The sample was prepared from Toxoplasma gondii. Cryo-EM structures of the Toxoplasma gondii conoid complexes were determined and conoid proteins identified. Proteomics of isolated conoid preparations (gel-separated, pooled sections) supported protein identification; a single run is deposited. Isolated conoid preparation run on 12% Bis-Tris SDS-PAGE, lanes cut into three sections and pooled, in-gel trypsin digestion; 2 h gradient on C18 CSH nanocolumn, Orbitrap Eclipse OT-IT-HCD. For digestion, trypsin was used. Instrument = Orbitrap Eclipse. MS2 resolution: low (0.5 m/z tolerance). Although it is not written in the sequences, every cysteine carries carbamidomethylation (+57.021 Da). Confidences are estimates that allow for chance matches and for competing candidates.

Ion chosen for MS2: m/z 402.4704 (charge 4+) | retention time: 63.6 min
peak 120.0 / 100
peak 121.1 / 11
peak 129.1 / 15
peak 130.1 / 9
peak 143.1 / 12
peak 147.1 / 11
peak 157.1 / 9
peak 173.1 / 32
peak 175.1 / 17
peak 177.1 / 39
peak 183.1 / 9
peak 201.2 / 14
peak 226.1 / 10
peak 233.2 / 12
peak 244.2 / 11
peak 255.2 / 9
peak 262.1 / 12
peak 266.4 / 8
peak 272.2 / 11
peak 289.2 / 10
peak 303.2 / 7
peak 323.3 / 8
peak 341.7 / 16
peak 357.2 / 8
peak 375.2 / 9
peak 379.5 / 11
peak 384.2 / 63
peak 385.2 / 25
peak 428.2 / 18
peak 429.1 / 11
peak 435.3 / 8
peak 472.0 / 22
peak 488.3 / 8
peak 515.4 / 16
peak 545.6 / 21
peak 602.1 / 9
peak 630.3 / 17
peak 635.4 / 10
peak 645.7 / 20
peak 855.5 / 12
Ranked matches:
- GFLSLFSPKN(+0.98)DKPR	95%
Elemental formula: C74H115N19O21 | Monoisotopic mass: 1605.8515 Da | Cleavages seen: 9 of 13 | Taxon: Toxoplasma gondii | Neutral mass: 1605.852 Da
Fragment ions:
mz,ion
120.0,immonium F
157.1,y1-H2O
175.1,y1
177.1,a2
255.2,y2-NH3
272.2,y2
428.2,y7 2+
472.0,y8 2+
515.4,y4
545.6,y9 2+
602.1,y10 2+
630.3,y5
645.7,y11 2+
855.5,y7